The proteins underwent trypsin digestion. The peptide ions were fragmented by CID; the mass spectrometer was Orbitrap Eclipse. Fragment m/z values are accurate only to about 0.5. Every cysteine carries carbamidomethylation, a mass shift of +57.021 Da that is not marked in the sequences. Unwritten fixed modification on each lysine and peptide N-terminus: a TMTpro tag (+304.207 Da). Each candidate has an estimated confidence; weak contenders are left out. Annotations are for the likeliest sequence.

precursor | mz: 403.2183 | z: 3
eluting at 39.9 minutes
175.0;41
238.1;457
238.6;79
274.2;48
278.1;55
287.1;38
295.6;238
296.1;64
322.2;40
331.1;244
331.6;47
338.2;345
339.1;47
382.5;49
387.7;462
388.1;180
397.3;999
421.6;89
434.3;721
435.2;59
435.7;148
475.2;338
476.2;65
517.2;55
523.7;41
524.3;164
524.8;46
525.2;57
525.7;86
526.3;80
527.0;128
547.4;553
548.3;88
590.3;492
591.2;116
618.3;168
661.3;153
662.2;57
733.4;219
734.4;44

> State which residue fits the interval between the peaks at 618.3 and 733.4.
Gap: 115.1 | Match: aspartate (D) | Residue mass: 115.0

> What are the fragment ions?
y1 +R (175.0); y2 +Y (338.2); y3 +H (475.2); y3 2+ (238.1); y4 +D (590.3); y4 2+ (295.6); y5 +A (661.3); y5 2+ (331.1); y6 2+ +L (387.7); b1 +E (434.3); b2 +L (547.4); b3 +A (618.3); b4 +D (733.4); b5 2+ +H (435.7); b6 2+ +Y (517.2); y5-H2O 2+ (322.2); prec-H2O 3+ (397.3); b1 M+1 (435.2); y3 M+1 (476.2); b2 M+1 (548.3); y4 M+1 (591.2); y5 M+1 (662.2); b4 M+1 (734.4)

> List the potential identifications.
1. ELADHYR [99%]

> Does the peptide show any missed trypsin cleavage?
None present.

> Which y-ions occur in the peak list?
y1, y2, y3, y4, y5 and y6.

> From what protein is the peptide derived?
Trehalose synthase (KY5_0700, A0A291Q2I5), residues 434 to 440.

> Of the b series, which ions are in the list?
b1, b2, b3, b4, b5 and b6.